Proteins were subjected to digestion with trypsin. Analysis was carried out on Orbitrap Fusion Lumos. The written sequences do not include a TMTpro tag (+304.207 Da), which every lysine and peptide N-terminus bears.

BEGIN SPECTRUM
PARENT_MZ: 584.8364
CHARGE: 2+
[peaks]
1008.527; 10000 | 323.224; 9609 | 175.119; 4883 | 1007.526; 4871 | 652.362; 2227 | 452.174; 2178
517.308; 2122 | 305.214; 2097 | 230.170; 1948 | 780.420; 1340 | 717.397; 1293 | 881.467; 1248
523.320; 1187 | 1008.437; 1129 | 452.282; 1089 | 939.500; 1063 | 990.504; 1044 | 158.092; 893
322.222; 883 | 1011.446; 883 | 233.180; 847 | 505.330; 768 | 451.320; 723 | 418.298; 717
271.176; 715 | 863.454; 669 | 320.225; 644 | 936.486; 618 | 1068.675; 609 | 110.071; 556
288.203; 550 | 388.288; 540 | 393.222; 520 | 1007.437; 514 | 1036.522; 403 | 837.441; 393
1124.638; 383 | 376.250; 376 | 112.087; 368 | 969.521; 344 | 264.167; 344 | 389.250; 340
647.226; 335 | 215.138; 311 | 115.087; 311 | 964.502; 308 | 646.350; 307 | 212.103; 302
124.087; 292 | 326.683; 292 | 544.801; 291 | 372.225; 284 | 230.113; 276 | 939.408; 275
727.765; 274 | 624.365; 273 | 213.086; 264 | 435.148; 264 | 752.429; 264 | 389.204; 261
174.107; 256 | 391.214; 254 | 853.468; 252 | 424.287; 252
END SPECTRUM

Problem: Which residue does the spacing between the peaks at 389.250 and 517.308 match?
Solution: For a gap of 128.058, the match is glutamine (Q), with residue mass 128.059.

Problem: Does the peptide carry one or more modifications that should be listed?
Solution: No reportable modification.

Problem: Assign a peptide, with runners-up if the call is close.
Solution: FAEQTLR - secure, 99%

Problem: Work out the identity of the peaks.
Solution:
- y1, 175.119
- y2, 288.203
- y3, 389.250
- y4, 517.308
- y5, 646.350
- b1, 452.282
- b2, 523.320
- b3, 652.362
- b4, 780.420
- b5, 881.467
- y1-NH3, 158.092
- y2-NH3, 271.176
- y3-NH3, 372.225
- b5-H2O, 863.454
- a1, 424.287
- a3, 624.365
- a4, 752.429
- a5, 853.468
- imm. R-NH3, 112.087
- whole tag, 305.214

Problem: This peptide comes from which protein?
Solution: Phospholipid-transporting ATPase IK (Atp8b3, Q6UQ17), residues 595 to 601; the same sequence is also encoded elsewhere (other genes: 2).

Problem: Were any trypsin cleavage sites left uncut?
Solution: No.

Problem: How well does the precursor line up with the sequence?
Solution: The error is +0.8 ppm relative to the theoretical m/z of 584.8359.

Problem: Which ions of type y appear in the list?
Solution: y1, y2, y3, y4 and y5.